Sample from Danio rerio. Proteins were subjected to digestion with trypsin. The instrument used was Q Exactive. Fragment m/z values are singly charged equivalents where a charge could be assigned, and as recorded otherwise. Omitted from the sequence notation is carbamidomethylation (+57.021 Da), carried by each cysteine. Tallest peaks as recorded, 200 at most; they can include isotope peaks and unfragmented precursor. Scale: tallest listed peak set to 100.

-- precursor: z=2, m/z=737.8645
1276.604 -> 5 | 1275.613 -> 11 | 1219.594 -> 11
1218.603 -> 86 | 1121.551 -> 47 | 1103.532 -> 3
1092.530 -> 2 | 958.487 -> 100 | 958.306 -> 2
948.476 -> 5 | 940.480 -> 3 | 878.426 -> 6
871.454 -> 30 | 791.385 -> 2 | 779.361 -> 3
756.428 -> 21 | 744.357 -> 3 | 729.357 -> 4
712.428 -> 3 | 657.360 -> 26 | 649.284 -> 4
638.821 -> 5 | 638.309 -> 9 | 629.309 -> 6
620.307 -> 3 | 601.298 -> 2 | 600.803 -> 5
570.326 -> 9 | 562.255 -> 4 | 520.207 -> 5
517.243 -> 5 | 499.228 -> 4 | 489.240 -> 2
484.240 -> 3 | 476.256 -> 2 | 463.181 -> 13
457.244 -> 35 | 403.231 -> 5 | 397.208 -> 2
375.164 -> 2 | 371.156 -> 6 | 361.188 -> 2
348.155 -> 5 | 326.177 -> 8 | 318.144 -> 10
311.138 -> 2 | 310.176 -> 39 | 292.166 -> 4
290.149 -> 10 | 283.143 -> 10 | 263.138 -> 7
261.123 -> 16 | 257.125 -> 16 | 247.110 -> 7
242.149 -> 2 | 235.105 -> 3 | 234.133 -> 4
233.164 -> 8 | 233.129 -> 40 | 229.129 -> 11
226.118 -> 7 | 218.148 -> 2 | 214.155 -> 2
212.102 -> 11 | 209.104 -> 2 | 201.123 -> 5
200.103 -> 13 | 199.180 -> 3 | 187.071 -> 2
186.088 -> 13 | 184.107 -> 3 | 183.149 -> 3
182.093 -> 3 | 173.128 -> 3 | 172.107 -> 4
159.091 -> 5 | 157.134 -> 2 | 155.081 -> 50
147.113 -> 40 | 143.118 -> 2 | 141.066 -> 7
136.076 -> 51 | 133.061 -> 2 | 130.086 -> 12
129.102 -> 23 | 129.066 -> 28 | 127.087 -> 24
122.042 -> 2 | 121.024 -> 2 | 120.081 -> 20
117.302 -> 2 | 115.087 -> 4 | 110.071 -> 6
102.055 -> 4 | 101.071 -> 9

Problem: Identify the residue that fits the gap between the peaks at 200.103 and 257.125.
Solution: Gap of 57.022 observed, consistent with residue mass 57.021 for glycine (G).

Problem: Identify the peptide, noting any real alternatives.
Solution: AGAGPYSDVSIFYK
How sure: near certain, 99%

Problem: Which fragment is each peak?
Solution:
958.487 → y8
1218.603 → y10
136.076 → immonium Y
155.081 → GP internal
1121.551 → y9
233.129 → PY-CO internal
147.113 → y1
310.176 → y2
457.244 → y3
871.454 → y7
129.066 → b2
657.360 → y5
127.087 → GP-CO internal
129.102 → y1-H2O
756.428 → y6
120.081 → immonium F
257.125 → b4
261.123 → PY internal
463.181 → PYSD internal
186.088 → GAG internal
200.103 → b3
130.086 → y1-NH3
229.129 → a4
318.144 → GPY internal
283.143 → FY-CO internal
101.071 → a2
570.326 → y4
226.118 → AGP internal
629.309 → y11-H2O++
201.123 → SI internal
600.803 → y10-H2O++
517.243 → b6
348.155 → PYS internal
499.228 → b6-H2O
292.166 → y2-H2O
729.357 → parent-NH3++
649.284 → PYSDVS internal
234.133 → PY-CO internal iso1
172.107 → a3
182.093 → b3-H2O
1103.532 → y9-H2O
173.128 → SI-CO internal
940.480 → y8-H2O
311.138 → FY internal

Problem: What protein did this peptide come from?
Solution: Titin isoform X1 (ttn.2, A0AC58GHF7), residues 25844 to 25857.

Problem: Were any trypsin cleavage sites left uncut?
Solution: No site was missed.

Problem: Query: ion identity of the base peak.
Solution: Peak at m/z 958.487, assigned y8: the last 8 residues (SDVSIFYK), charge 1+.